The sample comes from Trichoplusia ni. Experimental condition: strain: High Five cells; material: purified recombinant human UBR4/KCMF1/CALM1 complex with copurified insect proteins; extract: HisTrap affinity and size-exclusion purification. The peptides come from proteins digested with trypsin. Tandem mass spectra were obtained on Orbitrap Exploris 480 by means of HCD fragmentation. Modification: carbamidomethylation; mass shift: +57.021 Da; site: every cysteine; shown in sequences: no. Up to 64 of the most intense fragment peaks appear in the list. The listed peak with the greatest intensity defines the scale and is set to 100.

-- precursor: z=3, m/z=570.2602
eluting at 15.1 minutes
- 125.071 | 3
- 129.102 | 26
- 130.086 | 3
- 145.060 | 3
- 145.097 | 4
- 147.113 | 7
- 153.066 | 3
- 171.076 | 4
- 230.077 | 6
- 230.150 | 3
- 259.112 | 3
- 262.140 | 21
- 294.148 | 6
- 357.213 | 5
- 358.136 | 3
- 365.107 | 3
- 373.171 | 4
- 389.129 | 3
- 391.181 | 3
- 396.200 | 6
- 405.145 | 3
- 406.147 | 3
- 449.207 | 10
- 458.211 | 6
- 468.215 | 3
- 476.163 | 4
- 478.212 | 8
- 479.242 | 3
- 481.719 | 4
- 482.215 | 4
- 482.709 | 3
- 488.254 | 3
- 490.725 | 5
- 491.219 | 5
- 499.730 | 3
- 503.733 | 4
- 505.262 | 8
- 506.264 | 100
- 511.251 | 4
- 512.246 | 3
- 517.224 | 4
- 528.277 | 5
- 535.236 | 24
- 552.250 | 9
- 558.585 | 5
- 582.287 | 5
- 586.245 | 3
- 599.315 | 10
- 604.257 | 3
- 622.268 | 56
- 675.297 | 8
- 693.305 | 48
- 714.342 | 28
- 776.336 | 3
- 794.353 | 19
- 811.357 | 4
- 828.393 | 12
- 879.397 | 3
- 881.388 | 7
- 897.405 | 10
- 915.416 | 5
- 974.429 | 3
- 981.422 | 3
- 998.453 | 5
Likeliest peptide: KLDNGADNSTASGSEDK (0.99)
PTMs: none
Monoisotopic mass: 1707.7548 Da
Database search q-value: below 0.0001
From protein: Zinc finger protein on ecdysone puffs-like isoform X1 (LOC113497025, A0A7E5VVB2)
Protein's organism: Trichoplusia ni
Measured neutral mass: 1707.759 Da
Residues the ladder does not order: K1-D3, N4-G5
What each peak is:
147.113  y1
262.140  y2
391.181  y3
478.212  y4
535.236  y5
622.268  y6
693.305  y7
794.353  y8
881.388  y9
357.213  b3
528.277  b5
599.315  b6
714.342  b7
915.416  b9
458.211  b9^2+
129.102  y1-H2O
130.086  y1-NH3
373.171  y3-H2O
517.224  y5-H2O
604.257  y6-H2O
675.297  y7-H2O
776.336  y8-H2O
511.251  b5-NH3
582.287  b6-NH3
811.357  b8-NH3
897.405  b9-H2O
449.207  b9-H2O^2+
998.453  b10-H2O
499.730  b10-H2O^2+
145.060  SG internal
230.077  DN internal
358.136  DNGA internal
389.129  GSED internal